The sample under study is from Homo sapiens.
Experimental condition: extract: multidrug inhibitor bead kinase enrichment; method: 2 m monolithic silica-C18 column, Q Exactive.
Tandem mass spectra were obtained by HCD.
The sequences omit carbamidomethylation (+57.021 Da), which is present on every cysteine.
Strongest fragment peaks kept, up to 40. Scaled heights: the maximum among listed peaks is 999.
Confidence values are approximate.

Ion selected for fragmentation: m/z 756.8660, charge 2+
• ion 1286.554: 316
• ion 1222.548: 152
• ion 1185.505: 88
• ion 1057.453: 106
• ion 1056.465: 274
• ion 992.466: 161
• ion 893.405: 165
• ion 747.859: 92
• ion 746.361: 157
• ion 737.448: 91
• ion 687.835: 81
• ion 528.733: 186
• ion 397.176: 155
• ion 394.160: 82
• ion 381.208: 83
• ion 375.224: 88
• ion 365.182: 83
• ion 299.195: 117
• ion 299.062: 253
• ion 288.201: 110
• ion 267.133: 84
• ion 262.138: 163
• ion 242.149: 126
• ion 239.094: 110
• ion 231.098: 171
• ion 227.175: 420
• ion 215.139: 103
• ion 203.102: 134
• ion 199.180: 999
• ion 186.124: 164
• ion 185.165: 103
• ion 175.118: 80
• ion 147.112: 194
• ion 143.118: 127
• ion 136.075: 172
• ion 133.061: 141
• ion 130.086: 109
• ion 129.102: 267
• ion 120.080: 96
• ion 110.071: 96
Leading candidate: IITEYM(ox)ENGALDK [almost certain, 99%]
Chemical formula: C65H105N15O24S | Theoretical neutral mass: 1511.7178 Da | Intensity explained: 69% | Source protein: Ephrin type-A receptor 2 (EPHA2, P29317) | Protein positions: 690-702 | Observed mass: 1511.717 Da
Identified fragments: 199.180 a2+, 227.175 b2+, 1286.554 y11+, 1056.465 y9+, 129.102 y1-H2O+, 147.112 y1+, 528.733 y9++, 136.075 immonium Y, 231.098 int(TE), 893.405 y8+, 262.138 y2+, 992.466 y9-CH4SO+, 746.361 y7+, 1222.548 y11-CH4SO+, 203.102 int(TE-CO), 242.149 int(GAL), 130.086 y1-NH3+, 215.139 int(IT), 747.859 parent-H2O++, 375.224 y3+, 1185.505 y10+, 394.160 int(TEY)